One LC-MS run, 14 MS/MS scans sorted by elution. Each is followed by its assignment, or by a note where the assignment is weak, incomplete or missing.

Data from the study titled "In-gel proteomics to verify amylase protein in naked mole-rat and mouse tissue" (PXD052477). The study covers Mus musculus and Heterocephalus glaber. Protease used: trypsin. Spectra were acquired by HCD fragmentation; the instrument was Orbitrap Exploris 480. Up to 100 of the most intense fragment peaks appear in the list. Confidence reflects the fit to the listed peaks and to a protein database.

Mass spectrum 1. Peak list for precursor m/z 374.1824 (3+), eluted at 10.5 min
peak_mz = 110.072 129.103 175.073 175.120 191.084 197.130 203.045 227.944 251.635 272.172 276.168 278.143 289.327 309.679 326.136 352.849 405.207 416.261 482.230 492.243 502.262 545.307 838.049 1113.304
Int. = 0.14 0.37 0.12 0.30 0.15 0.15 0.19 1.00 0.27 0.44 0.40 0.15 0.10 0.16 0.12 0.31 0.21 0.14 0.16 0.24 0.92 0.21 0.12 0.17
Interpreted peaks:
175.120: y1
276.168: y2
405.207: y3
502.262: y4
251.635: y4^2+
197.130: b2-CH4SO
352.849: parent-CH4SO^3+
Peptide: M[+15.9949]LDKDPETR [80%]
Precursor neutral mass: 1119.525 Da

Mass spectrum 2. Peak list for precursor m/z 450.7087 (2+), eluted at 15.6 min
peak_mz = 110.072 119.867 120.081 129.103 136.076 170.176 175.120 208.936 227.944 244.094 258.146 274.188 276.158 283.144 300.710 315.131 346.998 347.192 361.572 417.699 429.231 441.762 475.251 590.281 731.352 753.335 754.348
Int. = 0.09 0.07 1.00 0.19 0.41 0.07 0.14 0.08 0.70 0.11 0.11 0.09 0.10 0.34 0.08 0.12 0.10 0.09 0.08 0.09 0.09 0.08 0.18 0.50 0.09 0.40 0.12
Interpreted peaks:
276.158: y2
347.192: y3
475.251: y4
590.281: y5
753.335: y6
129.103: y1-H2O
258.146: y2-H2O
283.144: a2
244.094: int. DQ
315.131: int. DQA
120.081: immonium F
136.076: immonium Y
Peptide: FYDQAEK [95%]
Intensity explained: 64% | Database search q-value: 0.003 | Precursor neutral mass: 899.403 Da

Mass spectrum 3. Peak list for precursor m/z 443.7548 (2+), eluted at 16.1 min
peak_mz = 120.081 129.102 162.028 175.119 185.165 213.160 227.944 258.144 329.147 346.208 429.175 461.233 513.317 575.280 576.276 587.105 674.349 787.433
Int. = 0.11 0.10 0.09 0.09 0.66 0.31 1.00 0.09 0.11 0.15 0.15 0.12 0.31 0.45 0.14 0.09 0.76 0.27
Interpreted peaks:
346.208: y3
461.233: y4
575.280: y5
674.349: y6
787.433: y7
213.160: b2
129.102: y1-H2O
258.144: y2-NH3
185.165: a2
329.147: int. VND
429.175: int. NDAQ
Peptide: VLVNDAQK [95%]
Intensity explained: 64% | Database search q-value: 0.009 | Precursor neutral mass: 885.495 Da

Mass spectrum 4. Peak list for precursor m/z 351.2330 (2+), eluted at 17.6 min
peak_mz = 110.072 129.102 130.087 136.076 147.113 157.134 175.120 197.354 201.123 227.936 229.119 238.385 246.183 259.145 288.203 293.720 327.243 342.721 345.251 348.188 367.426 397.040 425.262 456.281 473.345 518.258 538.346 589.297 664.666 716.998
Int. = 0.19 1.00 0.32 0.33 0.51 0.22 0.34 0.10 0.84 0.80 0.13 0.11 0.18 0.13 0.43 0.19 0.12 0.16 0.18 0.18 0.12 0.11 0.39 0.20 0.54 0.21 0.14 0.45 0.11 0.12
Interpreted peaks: none
Peptide: none found
Precursor neutral mass: 700.451 Da

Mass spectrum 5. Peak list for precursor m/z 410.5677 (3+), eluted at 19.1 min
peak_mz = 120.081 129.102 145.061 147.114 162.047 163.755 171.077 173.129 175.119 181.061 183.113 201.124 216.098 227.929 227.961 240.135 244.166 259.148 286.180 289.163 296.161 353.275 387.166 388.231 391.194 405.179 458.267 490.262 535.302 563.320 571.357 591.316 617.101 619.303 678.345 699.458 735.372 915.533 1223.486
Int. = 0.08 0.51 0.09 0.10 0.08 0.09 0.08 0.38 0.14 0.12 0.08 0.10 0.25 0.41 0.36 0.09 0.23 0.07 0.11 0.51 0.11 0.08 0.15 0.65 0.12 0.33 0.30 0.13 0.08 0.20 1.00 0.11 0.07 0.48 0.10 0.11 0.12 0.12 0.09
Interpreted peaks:
175.119: y1
571.357: y5
286.180: y5^2+
699.458: y6
915.533: y8
458.267: y8^2+
216.098: b2
563.320: y10-NH3^2+
Peptide: SQVSEKPLVSR [80%]
Precursor neutral mass: 1228.681 Da

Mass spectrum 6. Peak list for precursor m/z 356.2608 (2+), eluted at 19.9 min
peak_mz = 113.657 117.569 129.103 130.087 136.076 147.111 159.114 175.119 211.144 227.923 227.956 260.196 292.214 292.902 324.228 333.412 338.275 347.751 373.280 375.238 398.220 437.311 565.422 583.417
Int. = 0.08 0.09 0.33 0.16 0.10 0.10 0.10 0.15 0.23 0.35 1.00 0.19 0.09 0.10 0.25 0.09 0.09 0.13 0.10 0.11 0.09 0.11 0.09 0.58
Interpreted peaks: none
Peptide: unassigned
Precursor neutral mass: 710.507 Da

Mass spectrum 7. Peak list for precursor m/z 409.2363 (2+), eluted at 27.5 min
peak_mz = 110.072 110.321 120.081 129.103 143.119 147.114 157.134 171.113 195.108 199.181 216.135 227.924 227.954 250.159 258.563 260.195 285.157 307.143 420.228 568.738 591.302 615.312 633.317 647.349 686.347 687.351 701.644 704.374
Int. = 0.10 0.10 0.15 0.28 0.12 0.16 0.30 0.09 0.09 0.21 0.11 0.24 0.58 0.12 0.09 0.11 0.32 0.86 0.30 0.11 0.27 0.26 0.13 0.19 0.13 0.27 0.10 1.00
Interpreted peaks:
147.114: y1
307.143: y2
420.228: y3
647.349: y5
704.374: y6
171.113: b2
285.157: b3
129.103: y1-H2O
687.351: y6-NH3
143.119: a2
Peptide: LGNLIC[+57.0215]K [95%]
Intensity explained: 53% | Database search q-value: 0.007 | Precursor neutral mass: 816.458 Da

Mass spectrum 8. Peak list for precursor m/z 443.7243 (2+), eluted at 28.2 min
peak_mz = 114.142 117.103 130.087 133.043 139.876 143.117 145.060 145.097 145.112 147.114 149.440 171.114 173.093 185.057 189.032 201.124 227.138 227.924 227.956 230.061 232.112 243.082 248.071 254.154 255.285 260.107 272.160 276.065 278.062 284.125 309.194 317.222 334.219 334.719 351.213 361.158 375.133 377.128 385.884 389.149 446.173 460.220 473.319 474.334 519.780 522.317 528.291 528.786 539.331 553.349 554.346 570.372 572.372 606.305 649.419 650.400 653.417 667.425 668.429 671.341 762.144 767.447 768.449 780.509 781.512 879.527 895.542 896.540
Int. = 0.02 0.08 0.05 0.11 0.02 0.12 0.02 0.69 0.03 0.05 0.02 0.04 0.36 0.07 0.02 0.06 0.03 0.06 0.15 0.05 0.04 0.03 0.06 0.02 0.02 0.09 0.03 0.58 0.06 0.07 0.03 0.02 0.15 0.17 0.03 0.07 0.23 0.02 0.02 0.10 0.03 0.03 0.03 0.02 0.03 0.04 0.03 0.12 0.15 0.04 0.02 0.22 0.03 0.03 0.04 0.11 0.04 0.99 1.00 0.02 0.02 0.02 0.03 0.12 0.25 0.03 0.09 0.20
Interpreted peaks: none
Peptide: unknown
Precursor neutral mass: 885.434 Da
Part of the spectrum fits: TAVC[+57.0215]DIPPRGLK (3+, m/z 442.91): y1 147.114, b2 173.093, b3 272.160, y4 473.319, y5 570.372, y6 667.425, y7 780.509, y8 895.542

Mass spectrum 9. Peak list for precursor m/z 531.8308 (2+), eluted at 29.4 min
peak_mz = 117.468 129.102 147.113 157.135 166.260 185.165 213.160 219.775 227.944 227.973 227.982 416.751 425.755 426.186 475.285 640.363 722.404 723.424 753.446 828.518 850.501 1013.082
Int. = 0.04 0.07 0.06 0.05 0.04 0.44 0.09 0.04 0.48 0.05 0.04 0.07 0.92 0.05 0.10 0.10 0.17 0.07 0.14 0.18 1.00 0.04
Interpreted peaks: none
Peptide: unknown
Precursor neutral mass: 1061.647 Da

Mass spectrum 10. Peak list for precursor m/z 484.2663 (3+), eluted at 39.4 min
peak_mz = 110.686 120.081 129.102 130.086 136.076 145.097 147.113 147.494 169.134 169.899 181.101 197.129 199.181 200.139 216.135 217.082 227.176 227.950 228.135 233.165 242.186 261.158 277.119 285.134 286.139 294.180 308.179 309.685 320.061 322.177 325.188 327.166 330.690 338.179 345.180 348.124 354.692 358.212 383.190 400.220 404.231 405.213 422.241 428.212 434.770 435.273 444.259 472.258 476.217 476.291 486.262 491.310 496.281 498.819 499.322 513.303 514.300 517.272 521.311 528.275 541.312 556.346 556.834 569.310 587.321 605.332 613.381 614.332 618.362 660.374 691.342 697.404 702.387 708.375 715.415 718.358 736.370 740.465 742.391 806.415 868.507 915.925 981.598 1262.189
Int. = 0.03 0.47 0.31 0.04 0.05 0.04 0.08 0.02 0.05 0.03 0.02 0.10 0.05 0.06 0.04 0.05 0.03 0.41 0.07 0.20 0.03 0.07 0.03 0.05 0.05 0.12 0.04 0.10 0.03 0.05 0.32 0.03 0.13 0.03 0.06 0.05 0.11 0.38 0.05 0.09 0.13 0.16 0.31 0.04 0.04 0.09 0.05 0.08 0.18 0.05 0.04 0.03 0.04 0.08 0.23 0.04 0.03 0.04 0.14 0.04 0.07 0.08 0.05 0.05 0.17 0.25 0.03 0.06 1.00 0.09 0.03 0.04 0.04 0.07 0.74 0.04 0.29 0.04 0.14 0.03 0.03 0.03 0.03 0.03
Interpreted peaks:
147.113: y1
294.180: y2
422.241: y3
521.311: y4
618.362: y5
309.685: y5^2+
715.415: y6
358.212: y6^2+
261.158: b2
476.291: b4
605.332: b5
736.370: b6
129.102: y1-H2O
130.086: y1-NH3
404.231: y3-H2O
405.213: y3-NH3
587.321: b5-H2O
718.358: b6-H2O
233.165: a2
708.375: a6
169.134: int. PV-CO
197.129: int. PV
200.139: int. VQ-CO
216.135: int. KS
217.082: int. SE
228.135: int. VQ
242.186: int. LK
325.188: int. PVQ
327.166: int. KSE-H2O
345.180: int. KSE
348.124: int. SEM
472.258: int. PVQF
476.217: int. KSEM
569.310: int. PPVQF
120.081: immonium F
Peptide: FLKSEMPPVQFK [99%]
Intensity explained: 68% | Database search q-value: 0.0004 | Precursor neutral mass: 1449.777 Da

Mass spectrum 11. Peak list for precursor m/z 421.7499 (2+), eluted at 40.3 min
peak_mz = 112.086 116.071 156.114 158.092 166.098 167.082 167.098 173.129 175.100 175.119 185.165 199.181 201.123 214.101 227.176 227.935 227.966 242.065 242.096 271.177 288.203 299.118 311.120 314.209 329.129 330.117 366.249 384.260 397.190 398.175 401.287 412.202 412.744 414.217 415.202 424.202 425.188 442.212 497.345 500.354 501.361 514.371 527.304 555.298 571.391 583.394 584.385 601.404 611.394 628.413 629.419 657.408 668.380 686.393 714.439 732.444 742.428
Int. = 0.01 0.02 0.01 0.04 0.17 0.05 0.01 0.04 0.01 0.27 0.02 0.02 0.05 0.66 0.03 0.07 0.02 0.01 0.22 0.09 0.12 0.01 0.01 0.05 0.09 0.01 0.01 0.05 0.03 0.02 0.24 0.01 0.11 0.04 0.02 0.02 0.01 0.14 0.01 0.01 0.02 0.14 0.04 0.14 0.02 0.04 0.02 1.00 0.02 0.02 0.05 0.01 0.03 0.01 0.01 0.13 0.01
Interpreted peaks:
175.119: y1
288.203: y2
401.287: y3
514.371: y4
329.129: b3
442.212: b4
555.298: b5
668.380: b6
158.092: y1-NH3
271.177: y2-NH3
384.260: y3-NH3
497.345: y4-NH3
311.120: b3-H2O
424.202: b4-H2O
414.217: a4
527.304: a5
412.744: parent-H2O^2+
112.086: immonium R-NH3
Peptide: AC[+57.0215]PLLLR [25%]; alternatively AC[+57.0215]PLILR [25%]
Precursor neutral mass: 841.485 Da

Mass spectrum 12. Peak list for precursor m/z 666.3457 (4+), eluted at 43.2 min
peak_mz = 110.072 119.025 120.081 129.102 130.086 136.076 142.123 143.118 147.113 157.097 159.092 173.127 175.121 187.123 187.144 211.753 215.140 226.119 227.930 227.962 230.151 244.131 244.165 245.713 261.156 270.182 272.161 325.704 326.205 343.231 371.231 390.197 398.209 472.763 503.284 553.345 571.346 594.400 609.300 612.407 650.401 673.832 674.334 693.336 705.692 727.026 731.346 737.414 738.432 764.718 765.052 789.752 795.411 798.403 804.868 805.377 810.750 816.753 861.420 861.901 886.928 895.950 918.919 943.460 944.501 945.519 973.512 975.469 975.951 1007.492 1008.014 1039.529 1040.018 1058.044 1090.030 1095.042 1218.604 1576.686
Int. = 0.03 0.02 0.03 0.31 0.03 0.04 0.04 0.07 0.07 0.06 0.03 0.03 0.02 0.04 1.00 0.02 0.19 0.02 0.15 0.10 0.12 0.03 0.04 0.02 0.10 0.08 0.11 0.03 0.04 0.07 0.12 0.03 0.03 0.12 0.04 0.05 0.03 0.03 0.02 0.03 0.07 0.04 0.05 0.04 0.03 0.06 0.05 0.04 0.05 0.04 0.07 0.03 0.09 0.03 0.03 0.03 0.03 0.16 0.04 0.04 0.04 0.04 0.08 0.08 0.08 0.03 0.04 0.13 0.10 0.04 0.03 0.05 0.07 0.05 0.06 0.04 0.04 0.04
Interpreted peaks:
147.113: y1
261.156: y2
390.197: y3
503.284: y4
944.501: y8
472.763: y8^2+
609.300: y11^2+
673.832: y12^2+
731.346: y13^2+
804.868: y14^2+
861.420: y15^2+
918.919: y16^2+
975.469: y17^2+
693.336: y18^3+
1090.030: y19^2+
727.026: y19^3+
764.718: y20^3+
816.753: y22^3+
215.140: b2
272.161: b3
371.231: b4
973.512: b18^2+
129.102: y1-H2O
130.086: y1-NH3
244.131: y2-NH3
943.460: y17-CH4SO^2+
886.928: b17-NH3^2+
187.144: a2
244.165: a3
157.097: int. GV
230.151: int. TK
270.182: int. IGV
674.334: y12^2+ iso1
765.052: y20^3+ iso1
805.377: y14^2+ iso1
Peptide: TIGVITKLDLM[+15.9949]DEGTDARDVLENK [99%]
Intensity explained: 66% | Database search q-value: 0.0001 | Precursor neutral mass: 2661.354 Da

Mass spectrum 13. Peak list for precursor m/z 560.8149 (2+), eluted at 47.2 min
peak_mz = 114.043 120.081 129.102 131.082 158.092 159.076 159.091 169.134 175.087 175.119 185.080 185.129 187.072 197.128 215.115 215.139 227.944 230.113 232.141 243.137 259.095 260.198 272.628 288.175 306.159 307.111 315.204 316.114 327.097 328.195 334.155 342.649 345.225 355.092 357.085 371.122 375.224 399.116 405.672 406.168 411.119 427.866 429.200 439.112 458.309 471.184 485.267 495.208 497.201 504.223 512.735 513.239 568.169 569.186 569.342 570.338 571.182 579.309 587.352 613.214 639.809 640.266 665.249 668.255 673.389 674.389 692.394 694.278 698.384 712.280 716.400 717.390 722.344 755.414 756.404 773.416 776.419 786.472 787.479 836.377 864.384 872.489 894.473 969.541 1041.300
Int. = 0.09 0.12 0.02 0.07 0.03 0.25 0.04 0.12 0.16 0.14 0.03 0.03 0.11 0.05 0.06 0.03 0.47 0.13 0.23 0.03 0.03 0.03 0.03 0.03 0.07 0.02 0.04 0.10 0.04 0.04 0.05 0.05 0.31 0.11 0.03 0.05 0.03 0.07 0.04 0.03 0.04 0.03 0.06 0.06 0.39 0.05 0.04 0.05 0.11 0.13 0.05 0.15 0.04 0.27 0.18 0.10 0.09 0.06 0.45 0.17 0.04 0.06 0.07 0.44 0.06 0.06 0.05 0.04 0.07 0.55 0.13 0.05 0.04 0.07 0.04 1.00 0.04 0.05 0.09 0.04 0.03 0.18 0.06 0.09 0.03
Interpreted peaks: none
Peptide: unknown
Precursor neutral mass: 1119.615 Da

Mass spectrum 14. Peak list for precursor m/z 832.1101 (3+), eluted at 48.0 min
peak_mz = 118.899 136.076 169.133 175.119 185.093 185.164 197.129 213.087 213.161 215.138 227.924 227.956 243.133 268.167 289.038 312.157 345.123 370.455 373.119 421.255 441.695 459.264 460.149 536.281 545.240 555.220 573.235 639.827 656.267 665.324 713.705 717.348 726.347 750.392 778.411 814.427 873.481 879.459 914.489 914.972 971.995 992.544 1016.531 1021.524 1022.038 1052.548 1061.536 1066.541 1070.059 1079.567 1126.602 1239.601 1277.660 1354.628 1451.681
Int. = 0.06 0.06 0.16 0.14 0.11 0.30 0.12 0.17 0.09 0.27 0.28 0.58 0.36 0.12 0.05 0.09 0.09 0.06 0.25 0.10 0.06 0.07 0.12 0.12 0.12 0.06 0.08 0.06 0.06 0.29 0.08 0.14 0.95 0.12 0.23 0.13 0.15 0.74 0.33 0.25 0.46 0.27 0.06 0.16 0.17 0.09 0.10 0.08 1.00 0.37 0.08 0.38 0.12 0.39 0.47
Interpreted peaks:
175.119: y1
750.392: y12^2+
814.427: y13^2+
914.489: y15^2+
971.995: y16^2+
1021.524: y17^2+
1070.059: y18^2+
713.705: y18^3+
1126.602: y19^2+
243.133: b2
1061.536: y18-NH3^2+
215.138: a2
312.157: int. PVD
136.076: immonium Y
Peptide: ELIPVDSLQNSANFRPYYLVR [90%]
Intensity explained: 29% | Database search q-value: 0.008 | Precursor neutral mass: 2493.308 Da
Another precursor seems to contribute: VIPDC[+57.0215]SLTLEDFVR (2+, m/z 832.43): b2 213.161, y3 421.255, y4 536.281, y5 665.324, y6 778.411, y7 879.459, y8 992.544, y10 1239.601, y11 1354.628, y12 1451.681